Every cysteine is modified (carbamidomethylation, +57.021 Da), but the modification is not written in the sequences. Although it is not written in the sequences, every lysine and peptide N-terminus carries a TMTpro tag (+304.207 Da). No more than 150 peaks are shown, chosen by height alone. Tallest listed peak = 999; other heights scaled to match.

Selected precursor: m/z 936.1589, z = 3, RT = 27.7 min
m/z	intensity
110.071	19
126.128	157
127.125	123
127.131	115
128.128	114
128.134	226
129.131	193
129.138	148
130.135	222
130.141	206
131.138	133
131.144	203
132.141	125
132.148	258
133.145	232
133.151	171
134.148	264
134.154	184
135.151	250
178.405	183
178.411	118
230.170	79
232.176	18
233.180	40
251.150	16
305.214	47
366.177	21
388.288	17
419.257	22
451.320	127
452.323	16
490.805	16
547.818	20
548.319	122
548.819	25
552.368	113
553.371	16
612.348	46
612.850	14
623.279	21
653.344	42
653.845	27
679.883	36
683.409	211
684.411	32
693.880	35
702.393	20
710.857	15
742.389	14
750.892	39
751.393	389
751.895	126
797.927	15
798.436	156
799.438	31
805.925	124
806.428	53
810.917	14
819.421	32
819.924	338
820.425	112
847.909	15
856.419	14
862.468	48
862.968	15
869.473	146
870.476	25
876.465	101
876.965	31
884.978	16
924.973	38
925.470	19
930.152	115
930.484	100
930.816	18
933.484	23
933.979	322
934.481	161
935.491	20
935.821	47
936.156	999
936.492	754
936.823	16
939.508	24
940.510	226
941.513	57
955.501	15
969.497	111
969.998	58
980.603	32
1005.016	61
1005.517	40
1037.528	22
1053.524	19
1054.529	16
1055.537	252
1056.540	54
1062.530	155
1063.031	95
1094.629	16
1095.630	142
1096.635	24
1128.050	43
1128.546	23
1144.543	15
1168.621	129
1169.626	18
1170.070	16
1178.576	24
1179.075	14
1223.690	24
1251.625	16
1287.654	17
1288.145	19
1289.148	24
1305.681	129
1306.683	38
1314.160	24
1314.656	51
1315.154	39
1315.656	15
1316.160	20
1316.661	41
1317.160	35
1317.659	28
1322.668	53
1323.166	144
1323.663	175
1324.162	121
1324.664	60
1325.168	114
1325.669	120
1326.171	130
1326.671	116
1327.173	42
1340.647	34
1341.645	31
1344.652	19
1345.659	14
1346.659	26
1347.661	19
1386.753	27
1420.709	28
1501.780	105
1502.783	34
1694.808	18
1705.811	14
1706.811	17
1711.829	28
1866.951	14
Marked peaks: H immonium (110.07), tag reporter (126.13), tag reporter (127.13), tag reporter (127.13), tag reporter (128.13), tag reporter (128.13), tag reporter (129.13), tag reporter (129.14), tag reporter (130.14), tag reporter (130.14), tag reporter (131.14), tag reporter (131.14), tag reporter (132.14), tag reporter (132.15), tag reporter (133.15), tag reporter (133.15), tag reporter (134.15), tag reporter (134.15), tag reporter (135.15), internal-HL (251.15), tag ion (305.21), internal-DHL (366.18), b1 (419.26), y1 (451.32), y1 isotope (452.32), b3++ (490.81), b4++ (548.32), b4++ isotope (548.82), y2 (552.37), y2 isotope (553.37), b5++ (612.35), b5++ isotope (612.85), y9++ (653.34), y9++ isotope (653.85), y3 (683.41), y3 isotope (684.41), b6++ (693.88), y10++ (710.86), b7-H2O++ (742.39), b7++ (751.39), b7++ isotope (751.90), y4 (798.44), y4 isotope (799.44), b8-H2O++ (810.92), b8++ (819.92), b8++ isotope (820.43), y12-NH3++ (847.91), y12++ (856.42), y5 (869.47), y5 isotope (870.48), b9++ (876.47), b9++ isotope (876.97), b10-H2O++ (924.97), b10-H2O++ isotope (925.47), p-H2O+++ (930.15), p-H2O+++ isotope (930.48), p-H2O+++ 2nd isotope (930.82), b10++ (933.98), b10++ isotope (934.48), p+++ (936.16), p+++ isotope (936.49), p+++ 2nd isotope (936.82), y6 (940.51), y6 isotope (941.51), b11++ (969.50), b11++ isotope (970.00), b3 (980.60), b12++ (1005.02), b12++ isotope (1005.52), y7-H2O (1037.53), b13-H2O++ (1053.52), y7 (1055.54), y7 isotope (1056.54), b13++ (1062.53), b13++ isotope (1063.03), b4 (1095.63), b4 isotope (1096.64), b14++ (1128.05), b14++ isotope (1128.55), y8 (1168.62), y8 isotope (1169.63), b15++ (1178.58), b15++ isotope (1179.08), b5 (1223.69), y9 (1305.68), y9 isotope (1306.68), b6 (1386.75), y10 (1420.71), b7 (1501.78), b7 isotope (1502.78), y12-NH3 (1694.81), y12 (1711.83), b10 (1866.95)
Likeliest peptide: NKEDQYDHLDAADMTK
Confidence: 99%
Runners-up: none
PTMs: only the fixed ones
Calculated monoisotopic mass: 2805.4425 Da
Precursor error: +4.4 ppm
Cleavages seen: 14 of 15

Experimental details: The sample comes from Homo sapiens. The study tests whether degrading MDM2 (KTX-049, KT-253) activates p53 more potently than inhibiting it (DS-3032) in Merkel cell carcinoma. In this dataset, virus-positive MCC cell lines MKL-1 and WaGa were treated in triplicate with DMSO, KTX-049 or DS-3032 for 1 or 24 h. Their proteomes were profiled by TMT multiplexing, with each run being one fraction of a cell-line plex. Protease: trypsin. Mass spectrometer: Orbitrap Fusion Lumos. Fragmentation method: HCD.